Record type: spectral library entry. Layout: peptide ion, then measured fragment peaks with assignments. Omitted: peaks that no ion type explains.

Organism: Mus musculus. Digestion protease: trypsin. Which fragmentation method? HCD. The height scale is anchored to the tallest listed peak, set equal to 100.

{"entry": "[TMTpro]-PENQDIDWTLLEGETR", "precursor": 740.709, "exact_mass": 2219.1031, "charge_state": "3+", "msms": {"888.4379": [100, "b5"], "1116.5480": [83, "b7"], "704.3568": [79, "y6"], "159.0916": [77, "immonium W"], "918.4885": [74, "y8"], "817.4408": [69, "y7"], "1219.5956": [63, "y10"], "462.2306": [54, "y4"], "531.3097": [49, "b2"], "591.2731": [48, "y5"], "1104.5681": [44, "y9"], "1001.5219": [36, "b6"], "276.1665": [33, "y2"], "645.3526": [27, "b3"], "773.4114": [20, "b4"], "305.2140": [19, "tag ion"], "175.1189": [16, "y1"], "244.0928": [12, "int EN"], "1385.6666": [12, "b9-H2O"], "871.4105": [11, "b5-NH3"], "1332.6819": [11, "y11"]}}
How sure: 99%